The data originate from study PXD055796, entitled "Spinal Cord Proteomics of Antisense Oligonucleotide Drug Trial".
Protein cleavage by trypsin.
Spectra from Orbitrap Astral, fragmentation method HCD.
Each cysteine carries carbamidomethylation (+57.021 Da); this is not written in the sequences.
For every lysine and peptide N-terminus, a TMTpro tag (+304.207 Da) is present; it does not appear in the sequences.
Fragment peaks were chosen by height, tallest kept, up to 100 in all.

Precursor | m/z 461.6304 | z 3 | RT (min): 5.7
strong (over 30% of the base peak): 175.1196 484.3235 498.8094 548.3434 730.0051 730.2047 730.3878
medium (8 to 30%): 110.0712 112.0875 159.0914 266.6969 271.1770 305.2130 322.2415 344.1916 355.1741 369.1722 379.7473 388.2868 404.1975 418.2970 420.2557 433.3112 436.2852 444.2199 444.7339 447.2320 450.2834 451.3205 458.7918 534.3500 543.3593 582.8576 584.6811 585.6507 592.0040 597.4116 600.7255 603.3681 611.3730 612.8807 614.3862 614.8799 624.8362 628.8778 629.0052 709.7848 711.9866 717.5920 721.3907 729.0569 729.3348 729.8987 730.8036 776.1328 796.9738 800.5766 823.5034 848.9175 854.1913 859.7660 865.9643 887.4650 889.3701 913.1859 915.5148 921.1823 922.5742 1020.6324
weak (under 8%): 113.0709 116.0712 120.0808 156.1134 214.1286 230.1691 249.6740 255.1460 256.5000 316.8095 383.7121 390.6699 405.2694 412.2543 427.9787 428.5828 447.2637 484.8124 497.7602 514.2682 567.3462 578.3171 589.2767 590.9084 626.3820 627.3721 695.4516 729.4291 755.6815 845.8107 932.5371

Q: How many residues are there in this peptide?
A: Peptide length = 9 residues.

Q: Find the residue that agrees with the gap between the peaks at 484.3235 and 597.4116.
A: Delta = 113.0881; match: leucine or isoleucine (L/I) (residue mass 113.0841).

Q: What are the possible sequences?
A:
  RVPELPVIR 99%

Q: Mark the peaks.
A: y1 = 175.1196 | b7++ = 548.3434 | b6++ = 498.8094 | y4 = 484.3235 | tag ion = 305.2130 | y7 = 823.5034 | y5 = 597.4116 | b2-NH3 = 543.3593 | y8 = 922.5742 | imm(R-NH3) = 112.0875 | y2-NH3 = 271.1770 | b5++ = 450.2834 | y7++ = 412.2543

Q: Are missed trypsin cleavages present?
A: Missed cleavages: 1; C-terminal to R1.

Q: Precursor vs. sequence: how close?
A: Error -2.6 ppm vs. calculated m/z 461.6316.

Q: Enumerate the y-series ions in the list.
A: y1, y4, y5, y7 and y8.

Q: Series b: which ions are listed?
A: b5, b6 and b7.